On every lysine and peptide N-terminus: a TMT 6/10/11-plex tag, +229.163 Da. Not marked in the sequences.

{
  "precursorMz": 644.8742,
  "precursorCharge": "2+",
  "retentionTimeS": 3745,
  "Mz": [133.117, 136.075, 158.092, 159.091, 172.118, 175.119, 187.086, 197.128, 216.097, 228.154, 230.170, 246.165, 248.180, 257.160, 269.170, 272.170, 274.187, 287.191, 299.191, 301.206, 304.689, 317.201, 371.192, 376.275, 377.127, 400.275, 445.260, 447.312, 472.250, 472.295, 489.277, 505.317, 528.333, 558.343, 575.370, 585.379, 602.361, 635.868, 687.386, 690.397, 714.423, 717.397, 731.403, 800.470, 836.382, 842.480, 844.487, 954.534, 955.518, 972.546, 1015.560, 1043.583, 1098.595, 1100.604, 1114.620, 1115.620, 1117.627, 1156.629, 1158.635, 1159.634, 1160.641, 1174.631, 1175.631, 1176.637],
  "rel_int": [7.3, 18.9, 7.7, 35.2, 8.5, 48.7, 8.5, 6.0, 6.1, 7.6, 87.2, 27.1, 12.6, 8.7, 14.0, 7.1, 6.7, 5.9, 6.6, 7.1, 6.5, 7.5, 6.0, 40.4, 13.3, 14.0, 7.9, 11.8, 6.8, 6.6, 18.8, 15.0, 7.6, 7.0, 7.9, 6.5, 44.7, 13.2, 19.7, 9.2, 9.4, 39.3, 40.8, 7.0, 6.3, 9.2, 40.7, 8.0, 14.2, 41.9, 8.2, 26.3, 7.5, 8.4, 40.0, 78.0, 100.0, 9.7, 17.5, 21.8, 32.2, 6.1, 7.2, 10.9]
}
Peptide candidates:
- SQLEEPK	0.80
- SQLEPEK	0.05
Measured neutral mass: 1287.734 Da
Annotated peaks, assuming the first: 376.275 -> y1, 731.403 -> y4, 844.487 -> y5, 972.546 -> y6, 317.201 -> b1, 445.260 -> b2, 558.343 -> b3, 687.386 -> b4, 954.534 -> y6-H2O, 955.518 -> y6-NH3, 635.868 -> prec-H2O++, 371.192 -> internal QLE, 230.170 -> cleaved tag

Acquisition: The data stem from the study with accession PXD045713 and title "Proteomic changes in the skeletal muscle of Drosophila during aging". Origin (species): Drosophila melanogaster. Proteolytic enzyme: trypsin. The spectra come from Orbitrap Fusion, and fragmentation was by HCD.